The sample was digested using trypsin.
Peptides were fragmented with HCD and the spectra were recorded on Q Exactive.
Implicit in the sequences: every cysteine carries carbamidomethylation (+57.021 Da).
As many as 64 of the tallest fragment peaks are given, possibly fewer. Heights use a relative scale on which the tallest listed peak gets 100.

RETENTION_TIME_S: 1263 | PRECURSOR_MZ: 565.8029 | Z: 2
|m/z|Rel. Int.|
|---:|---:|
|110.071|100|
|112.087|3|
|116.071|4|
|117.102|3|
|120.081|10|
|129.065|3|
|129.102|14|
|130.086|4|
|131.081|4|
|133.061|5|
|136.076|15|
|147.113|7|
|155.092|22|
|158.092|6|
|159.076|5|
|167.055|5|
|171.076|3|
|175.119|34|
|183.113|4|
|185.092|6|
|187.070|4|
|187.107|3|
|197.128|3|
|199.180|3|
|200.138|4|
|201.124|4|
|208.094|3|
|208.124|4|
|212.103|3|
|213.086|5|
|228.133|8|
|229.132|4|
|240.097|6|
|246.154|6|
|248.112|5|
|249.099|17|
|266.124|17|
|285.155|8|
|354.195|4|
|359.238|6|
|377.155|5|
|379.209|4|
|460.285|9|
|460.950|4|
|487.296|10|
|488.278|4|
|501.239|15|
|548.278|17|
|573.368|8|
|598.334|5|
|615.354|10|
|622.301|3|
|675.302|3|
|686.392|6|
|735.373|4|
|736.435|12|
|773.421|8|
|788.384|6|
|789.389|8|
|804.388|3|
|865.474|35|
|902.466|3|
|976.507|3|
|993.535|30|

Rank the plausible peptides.
HQEYLATLR - high, 99%

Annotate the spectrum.
110.071 Imm-H, 112.087 Imm-R-NH3, 136.076 Imm-Y, 158.092 y1-NH3, 175.119 y1, 248.112 b2-H2O, 249.099 b2-NH3, 266.124 b2, 377.155 b3-H2O, 460.285 y4, 573.368 y5, 736.435 y6, 865.474 y7, 976.507 y8-NH3, 993.535 y8

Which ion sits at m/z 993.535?
m/z 993.535 = y8; the last 8 residues (QEYLATLR), charge 1+.

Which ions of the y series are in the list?
y1, y4, y5, y6, y7 and y8.